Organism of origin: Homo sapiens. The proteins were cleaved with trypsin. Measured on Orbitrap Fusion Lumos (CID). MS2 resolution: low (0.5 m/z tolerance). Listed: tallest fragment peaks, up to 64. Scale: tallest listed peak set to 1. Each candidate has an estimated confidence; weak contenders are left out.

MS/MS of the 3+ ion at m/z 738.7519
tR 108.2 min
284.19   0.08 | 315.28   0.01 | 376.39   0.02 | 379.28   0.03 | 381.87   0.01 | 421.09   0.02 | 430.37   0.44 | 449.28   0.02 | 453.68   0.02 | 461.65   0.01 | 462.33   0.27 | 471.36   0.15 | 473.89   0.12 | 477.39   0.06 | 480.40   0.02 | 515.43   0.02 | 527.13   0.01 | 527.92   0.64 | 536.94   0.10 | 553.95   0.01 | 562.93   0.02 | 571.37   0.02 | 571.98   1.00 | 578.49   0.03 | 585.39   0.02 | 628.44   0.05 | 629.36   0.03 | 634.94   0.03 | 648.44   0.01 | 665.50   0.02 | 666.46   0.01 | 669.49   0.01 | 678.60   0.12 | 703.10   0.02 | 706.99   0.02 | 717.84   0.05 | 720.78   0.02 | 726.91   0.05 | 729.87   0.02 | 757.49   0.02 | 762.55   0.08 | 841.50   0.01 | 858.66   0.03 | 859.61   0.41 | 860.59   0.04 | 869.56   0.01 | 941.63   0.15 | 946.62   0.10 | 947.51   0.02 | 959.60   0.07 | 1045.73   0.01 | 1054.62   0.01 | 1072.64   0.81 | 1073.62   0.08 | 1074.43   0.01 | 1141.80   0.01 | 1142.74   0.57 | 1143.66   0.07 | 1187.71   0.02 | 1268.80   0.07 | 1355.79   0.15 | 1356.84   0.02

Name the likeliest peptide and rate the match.
#1 (+229.16)-DGLNQTTIPVSPPSTTK(+229.16), 99%

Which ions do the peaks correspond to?
y_1 +K(+229.16) 376.39, y_2 +T 477.39, y_3 +T 578.49, y_4 +S 665.50, y_5 +P 762.55, y_6 +P 859.61, y_6²⁺ 430.37, y_7 +S 946.62, y_7²⁺ 473.89, y_8 +V 1045.73, y_9 +P 1142.74, y_9²⁺ 571.98, y_10²⁺ +I 628.44, b_5 757.49, b_5²⁺ 379.28, b_6 +T 858.66, b_7 +T 959.60, b_8 +I 1072.64, b_8²⁺ 536.94, b_9²⁺ +P 585.39, b_10 +V 1268.80, b_10²⁺ 634.94, b_11 +S 1355.79, b_11²⁺ 678.60, b_12²⁺ +P 726.91, y_9-H2O²⁺ 562.93, b_7-H2O 941.63, b_8-H2O²⁺ 527.92, y_4+i 666.46, y_7+i 947.51, b_8+i 1073.62, y_9+i 1143.66

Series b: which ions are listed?
b5, b6, b7, b8, b9, b10, b11 and b12.

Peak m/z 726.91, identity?
m/z 726.91 is assigned as b_12²⁺, that is, the first 12 residues (DGLNQTTIPVSP), charge 2+.